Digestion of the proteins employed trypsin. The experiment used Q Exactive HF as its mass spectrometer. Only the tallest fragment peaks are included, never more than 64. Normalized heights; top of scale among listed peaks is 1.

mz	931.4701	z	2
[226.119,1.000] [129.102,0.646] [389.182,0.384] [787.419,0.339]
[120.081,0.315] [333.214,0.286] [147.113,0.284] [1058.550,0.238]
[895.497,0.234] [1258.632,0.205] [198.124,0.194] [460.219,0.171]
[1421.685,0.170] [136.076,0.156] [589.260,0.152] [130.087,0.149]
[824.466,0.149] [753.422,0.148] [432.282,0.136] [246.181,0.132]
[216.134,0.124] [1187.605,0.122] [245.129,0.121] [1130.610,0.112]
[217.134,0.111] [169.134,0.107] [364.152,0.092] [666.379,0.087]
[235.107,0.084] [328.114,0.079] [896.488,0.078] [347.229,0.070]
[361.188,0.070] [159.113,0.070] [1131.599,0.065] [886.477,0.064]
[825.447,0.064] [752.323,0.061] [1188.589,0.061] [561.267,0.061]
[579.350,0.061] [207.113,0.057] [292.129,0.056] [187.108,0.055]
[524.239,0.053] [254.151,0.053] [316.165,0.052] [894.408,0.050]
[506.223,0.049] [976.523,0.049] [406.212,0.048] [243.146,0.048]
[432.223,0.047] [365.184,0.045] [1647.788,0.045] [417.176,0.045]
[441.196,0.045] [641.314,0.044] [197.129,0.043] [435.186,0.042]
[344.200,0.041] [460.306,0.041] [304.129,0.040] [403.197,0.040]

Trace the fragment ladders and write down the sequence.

Neutral precursor mass: 1860.926 Da, from m/z 931.4701 at charge 2+.

y series, C-terminal end first, starting from the mass of water plus a proton (19.018):
y1 147.113: +128.095 = K
y2 246.181: +99.068 = V
y3 333.214: +87.033 = S
y4 432.282: +99.068 = V
y5 579.350: +147.068 = F
y6 666.379: +87.029 = S
y7 753.422: +87.043 = S
y9 895.497: +142.075 = a gap consistent with A + A
y10 1058.550: +163.053 = Y
y11 1187.605: +129.055 = E
y12 1258.632: +71.027 = A
y13 1421.685: +163.053 = Y
Last y ion to whole peptide (MH+): 440.25 = a gap, left open

Putting the steps together: <440.25>YAEY<142.075>SSFVSVK. This is not a full sequence.

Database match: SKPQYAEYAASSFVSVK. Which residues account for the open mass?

- SKPQ: calculated 440.238, observed 440.25
- AA: calculated 142.074, observed 142.075
Total: 1860.926 Da calculated, 1860.926 Da from the precursor.

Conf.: 99%
Fragment assignments: y1-H2O at 129.102, internal-PQY at 389.182, imm F at 120.081, y3 at 333.214, y1 at 147.113, y10 at 1058.550, y9 at 895.497, y12 at 1258.632, b2-H2O at 198.124, internal-PQYA at 460.219, y13 at 1421.685, imm Y at 136.076, internal-PQYAE at 589.260, y1-NH3 at 130.087, y7 at 753.422, y4 at 432.282, y2 at 246.181, b2 at 216.134, y11 at 1187.605, internal-YAE at 364.152, y6 at 666.379, internal-PQYAEY at 752.323, y5 at 579.350, internal-AEYA at 435.186